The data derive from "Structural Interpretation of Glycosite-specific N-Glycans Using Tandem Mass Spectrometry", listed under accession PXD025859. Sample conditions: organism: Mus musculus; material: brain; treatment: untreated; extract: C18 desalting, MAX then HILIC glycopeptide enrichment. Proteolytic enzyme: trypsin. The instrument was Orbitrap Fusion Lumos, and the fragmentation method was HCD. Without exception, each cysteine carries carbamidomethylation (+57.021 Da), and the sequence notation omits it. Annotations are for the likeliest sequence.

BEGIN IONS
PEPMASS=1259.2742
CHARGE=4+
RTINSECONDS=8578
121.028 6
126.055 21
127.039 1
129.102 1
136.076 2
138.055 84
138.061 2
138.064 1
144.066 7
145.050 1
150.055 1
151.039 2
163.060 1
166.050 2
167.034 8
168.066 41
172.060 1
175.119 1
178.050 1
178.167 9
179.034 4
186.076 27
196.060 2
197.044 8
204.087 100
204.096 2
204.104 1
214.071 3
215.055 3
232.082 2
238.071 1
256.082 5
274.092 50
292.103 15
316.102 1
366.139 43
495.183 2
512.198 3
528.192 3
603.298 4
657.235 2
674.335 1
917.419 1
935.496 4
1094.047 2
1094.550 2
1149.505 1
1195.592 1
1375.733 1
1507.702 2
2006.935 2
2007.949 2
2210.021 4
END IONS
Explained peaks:
- 129.102: y1-H2O+
- 138.055: HexNAc fragment
- 144.066: HexNAc fragment
- 168.066: HexNAc-2H2O
- 186.076: HexNAc-H2O
- 204.087: HexNAc
- 366.139: HexHexNAc
- 512.198: HexHexNAcFuc
- 528.192: Hex2HexNAc
- 603.298: y5+
- 674.335: y6+
- 917.419: y8+
- 1149.505: y10+
- 2006.935: Y0+
- 2007.949: Y0+ M+1
- 2210.021: Y1+
Putative peptide: AVISMLNETMNEAPEETK carrying about 3026 Da of N-glycan of unsettled composition, taking the precursor as the M+1 isotope peak
Probability correct: 90%
Precursor neutral mass: 5033.068 Da